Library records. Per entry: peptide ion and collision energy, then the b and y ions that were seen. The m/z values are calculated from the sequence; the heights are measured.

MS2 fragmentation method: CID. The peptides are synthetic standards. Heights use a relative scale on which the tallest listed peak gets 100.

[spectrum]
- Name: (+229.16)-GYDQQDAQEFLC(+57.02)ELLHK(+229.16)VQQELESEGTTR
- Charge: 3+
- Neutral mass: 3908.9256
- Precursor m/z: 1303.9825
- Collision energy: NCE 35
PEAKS
pk 434.236 6 y4+;
pk 450.255 2 b2+;
pk 565.282 27 b3+;
pk 650.310 14 y6+;
pk 693.341 4 b4+;
pk 779.353 6 y7+;
pk 821.399 6 b5+;
pk 867.465 10 y13++;
pk 892.437 20 y8+;
pk 935.995 4 y14++;
pk 936.426 57 b6+;
pk 992.537 8 y15++;
pk 1007.463 8 b7+;
pk 1021.480 10 y9+;
pk 1049.079 18 y16++;
pk 1089.012 6 b16++;
pk 1113.600 10 y17++;
pk 1135.522 20 b8+;
pk 1149.538 14 y10+;
pk 1193.615 18 y18++;
pk 1250.157 71 y19++;
pk 1264.564 39 b9+;
pk 1267.641 59 b17++;
pk 1277.597 45 y11+;
pk 1317.175 10 b18++;
pk 1323.692 20 y20++;
pk 1376.665 20 y12+;
pk 1381.205 27 b19++;
pk 1388.213 6 y21++;
pk 1411.633 10 b10+;
pk 1445.234 24 b20++;
pk 1487.761 100 y23++;
pk 1509.755 18 b21++;
pk 1524.717 18 b11+;
pk 1545.274 8 y24++;
pk 1566.297 2 b22++;
pk 1609.303 8 y25++;
pk 1630.818 29 b23++;
pk 1673.333 16 y26++;
pk 1674.335 41 b24++;
pk 1684.747 6 b12+;
pk 1730.846 12 y27++;
pk 1733.923 20 y13+;
pk 1738.856 22 b25++;
pk 1767.367 18 b26++;
pk 1812.378 4 y28++;
pk 1813.790 8 b13+;
pk 1817.890 4 b27++;
pk 1868.414 18 b28++;
pk 1870.982 18 y14+;
pk 1926.874 6 b14+;
pk 1984.066 6 y15+

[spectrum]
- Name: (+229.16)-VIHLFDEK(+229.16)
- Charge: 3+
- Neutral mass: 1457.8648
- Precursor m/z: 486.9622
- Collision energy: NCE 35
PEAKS
pk 376.276 31 y1+;
pk 440.753 12 y5++;
pk 442.323 40 b2+;
pk 477.784 40 b6++;
pk 505.318 51 y2+;
pk 542.305 15 b7++;
pk 579.382 97 b3+;
pk 620.345 100 y3+;
pk 692.466 14 b4+;
pk 767.414 74 y4+;
pk 880.498 6 y5+

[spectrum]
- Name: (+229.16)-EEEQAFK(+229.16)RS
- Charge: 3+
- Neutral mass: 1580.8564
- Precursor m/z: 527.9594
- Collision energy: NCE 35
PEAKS
pk 262.151 2 y2+;
pk 310.208 1 y3++;
pk 359.213 14 b1+;
pk 383.742 4 y4++;
pk 419.261 8 y5++;
pk 483.290 100 y6++;
pk 488.255 40 b2+;
pk 547.811 55 y7++;
pk 612.333 32 y8++;
pk 617.298 63 b3+;
pk 619.409 5 y3+;
pk 660.864 29 b7++;
pk 745.357 17 b4+;
pk 766.477 1 y4+;
pk 816.394 15 b5+;
pk 837.514 2 y5+;
pk 963.462 2 b6+

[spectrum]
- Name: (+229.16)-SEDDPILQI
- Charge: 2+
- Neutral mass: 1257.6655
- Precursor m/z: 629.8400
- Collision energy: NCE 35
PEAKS
pk 260.160 19 y2+;
pk 373.245 13 y3+;
pk 583.381 6 y5+;
pk 676.299 12 b4+;
pk 773.352 2 b5+;
pk 886.436 100 b6+;
pk 999.520 71 b7+;
pk 1127.578 2 b8+

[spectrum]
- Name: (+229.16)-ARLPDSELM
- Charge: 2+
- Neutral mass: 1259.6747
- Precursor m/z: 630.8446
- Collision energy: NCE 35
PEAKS
pk 263.142 4 y2+;
pk 301.207 2 b1+;
pk 334.226 2 b4++;
pk 392.185 99 y3+;
pk 435.256 9 b6++;
pk 457.308 6 b2+;
pk 499.777 100 b7++;
pk 556.319 72 b8++;
pk 570.393 4 b3+;
pk 691.297 4 y6+;
pk 782.472 6 b5+;
pk 804.381 2 y7+;
pk 869.504 2 b6+;
pk 960.482 2 y8+;
pk 998.547 19 b7+;
pk 1111.631 6 b8+

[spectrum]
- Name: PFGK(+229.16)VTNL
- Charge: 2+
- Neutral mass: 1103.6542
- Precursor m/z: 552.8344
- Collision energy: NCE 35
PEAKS
pk 245.128 13 b2+;
pk 246.145 11 y2+;
pk 302.150 6 b3+;
pk 330.208 35 b4++;
pk 347.193 14 y3+;
pk 379.742 45 b5++;
pk 402.263 2 y5++;
pk 430.266 38 b6++;
pk 430.774 17 y6++;
pk 446.261 8 y4+;
pk 487.287 100 b7++;
pk 504.308 34 y7++;
pk 659.408 40 b4+;
pk 758.476 55 b5+;
pk 803.519 5 y5+;
pk 859.524 26 b6+;
pk 860.540 69 y6+;
pk 973.567 1 b7+;
pk 1007.609 6 y7+

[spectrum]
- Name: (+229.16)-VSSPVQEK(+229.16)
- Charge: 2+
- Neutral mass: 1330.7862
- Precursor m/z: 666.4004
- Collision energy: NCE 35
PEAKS
pk 329.239 42 b1+;
pk 366.726 2 y4++;
pk 376.276 73 y1+;
pk 415.253 4 y5++;
pk 416.271 31 b2+;
pk 458.769 7 y6++;
pk 502.285 11 y7++;
pk 503.303 47 b3+;
pk 505.318 36 y2+;
pk 600.355 22 b4+;
pk 633.377 44 y3+;
pk 699.424 22 b5+;
pk 732.445 11 y4+;
pk 827.482 16 b6+;
pk 829.498 93 y5+;
pk 916.530 29 y6+;
pk 956.525 33 b7+;
pk 1003.562 100 y7+

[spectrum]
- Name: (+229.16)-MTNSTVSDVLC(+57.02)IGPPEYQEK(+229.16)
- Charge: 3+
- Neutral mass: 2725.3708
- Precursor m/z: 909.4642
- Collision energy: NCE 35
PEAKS
pk 361.211 1 b1+;
pk 376.276 8 y1+;
pk 505.318 4 y2+;
pk 511.771 3 y6++;
pk 560.298 100 y7++;
pk 576.301 2 b3+;
pk 588.809 35 y8++;
pk 633.377 10 y3+;
pk 645.351 8 y9++;
pk 663.333 1 b4+;
pk 725.366 6 y10++;
pk 764.381 3 b5+;
pk 781.908 4 y11++;
pk 796.440 9 y4+;
pk 831.442 2 y12++;
pk 863.449 17 b6+;
pk 888.956 6 y13++;
pk 925.483 2 y5+;
pk 932.472 2 y14++;
pk 950.481 3 b7+;
pk 1022.536 7 y6+;
pk 1032.530 1 y16++;
pk 1065.508 7 b8+;
pk 1076.046 2 y17++;
pk 1119.588 51 y7+;
pk 1164.577 7 b9+;
pk 1176.610 40 y8+;
pk 1277.661 10 b10+;
pk 1289.694 3 y9+;
pk 1437.692 2 b11+;
pk 1449.724 2 y10+;
pk 1550.776 11 b12+;
pk 1607.797 16 b13+;
pk 1661.877 1 y12+